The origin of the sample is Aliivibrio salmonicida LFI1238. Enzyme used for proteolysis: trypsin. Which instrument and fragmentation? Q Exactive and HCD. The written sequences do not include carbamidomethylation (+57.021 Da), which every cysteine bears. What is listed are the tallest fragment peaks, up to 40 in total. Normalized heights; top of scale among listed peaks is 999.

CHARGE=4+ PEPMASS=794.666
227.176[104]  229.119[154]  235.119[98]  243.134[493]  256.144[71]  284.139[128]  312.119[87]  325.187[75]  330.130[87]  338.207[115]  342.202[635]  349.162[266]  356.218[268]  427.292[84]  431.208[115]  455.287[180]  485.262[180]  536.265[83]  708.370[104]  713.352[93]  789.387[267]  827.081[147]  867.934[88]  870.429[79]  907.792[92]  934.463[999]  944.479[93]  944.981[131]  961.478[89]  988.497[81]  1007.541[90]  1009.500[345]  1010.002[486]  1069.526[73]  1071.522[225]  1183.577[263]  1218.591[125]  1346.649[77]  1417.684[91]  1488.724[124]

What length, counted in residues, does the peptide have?
A total of 27 residues.

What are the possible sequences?
LVEIIEIPNHPWFVAAQFHPEFTSTPR 99%

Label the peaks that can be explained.
  934.46 y8
  342.20 b3
  243.13 int EI
  1010.00 y17^2+ 13C
  1009.50 y17^2+
  356.22 int EII
  789.39 y20^3+
  349.16 int PNH
  1183.58 y20^2+
  1071.52 y9
  455.29 b4
  485.26 int EIIE
  229.12 int VE
  827.08 y21^3+
  284.14 int PW
  1218.59 y10
  1488.72 y13
  338.21 int EII-H2O
  431.21 int PWF
  227.18 int II
  708.37 y6
  235.12 int HP
  907.79 y23^3+
  1417.68 y12
  867.93 y15^2+
  427.29 a4
  536.27 y9^2+
  988.50 y25^3+
  1346.65 y11
  325.19 int IPN
  1069.53 y18-NH3^2+
  256.14 int PW-CO

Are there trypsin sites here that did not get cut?
Missed sites: 0.

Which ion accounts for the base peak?
The peak at m/z 934.463 comes from y8, that is, the last 8 residues (PEFTSTPR), charge 1+.

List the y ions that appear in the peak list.
y6, y8, y9, y10, y11, y12, y13, y15, y17, y20, y21, y23 and y25.